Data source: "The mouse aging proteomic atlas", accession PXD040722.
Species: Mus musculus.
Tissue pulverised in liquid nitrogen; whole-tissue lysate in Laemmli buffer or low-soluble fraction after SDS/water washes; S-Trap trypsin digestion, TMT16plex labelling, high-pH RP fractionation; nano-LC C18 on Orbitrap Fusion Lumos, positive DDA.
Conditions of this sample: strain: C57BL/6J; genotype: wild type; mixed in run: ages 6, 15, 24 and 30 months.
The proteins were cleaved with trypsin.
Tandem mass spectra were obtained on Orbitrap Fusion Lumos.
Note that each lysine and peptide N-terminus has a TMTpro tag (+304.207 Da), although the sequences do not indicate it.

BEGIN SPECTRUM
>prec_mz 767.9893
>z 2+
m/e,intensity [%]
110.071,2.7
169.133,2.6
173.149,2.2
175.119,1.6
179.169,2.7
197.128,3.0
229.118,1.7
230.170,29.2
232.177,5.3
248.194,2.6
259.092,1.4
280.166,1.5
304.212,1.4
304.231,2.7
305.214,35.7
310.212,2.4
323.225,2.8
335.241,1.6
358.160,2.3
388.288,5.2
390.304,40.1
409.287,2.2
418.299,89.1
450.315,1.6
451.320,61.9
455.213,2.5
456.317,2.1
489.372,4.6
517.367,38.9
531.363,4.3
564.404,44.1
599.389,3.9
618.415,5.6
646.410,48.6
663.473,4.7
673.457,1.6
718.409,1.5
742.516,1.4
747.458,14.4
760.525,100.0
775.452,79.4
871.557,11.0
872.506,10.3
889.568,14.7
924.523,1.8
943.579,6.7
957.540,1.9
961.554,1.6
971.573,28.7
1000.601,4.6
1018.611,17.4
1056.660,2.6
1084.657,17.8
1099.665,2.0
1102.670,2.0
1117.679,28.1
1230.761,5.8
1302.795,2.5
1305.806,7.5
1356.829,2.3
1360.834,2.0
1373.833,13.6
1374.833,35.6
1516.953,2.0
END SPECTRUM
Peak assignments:
451.320 y1
564.404 y2
663.473 y3
760.525 y4
889.568 y5
1018.611 y6
1117.679 y7
418.299 b1
517.367 b2
646.410 b3
775.452 b4
872.506 b5
971.573 b6
1084.657 b7
742.516 y4-H2O
871.557 y5-H2O
1000.601 y6-H2O
1099.665 y7-H2O
390.304 a1
489.372 a2
618.415 a3
747.458 a4
943.579 a6
1056.660 a7
169.133 int. PV-CO
197.128 int. PV
229.118 int. VE
259.092 int. EE
310.212 int. PVL
358.160 int. VEE
455.213 int. VEEP
305.214 whole tag
Peptide matches: {"IVEEPVLK": "99%"}
PTMs: only the fixed ones
Chemical formula: C59[13C]14H125N11[15N]4O19
Calculated monoisotopic mass: 1533.9627 Da
Precursor error: +0.9 ppm
Intensity explained: 82%
Bonds covered: 7 of 7
Protein's organism: Mus musculus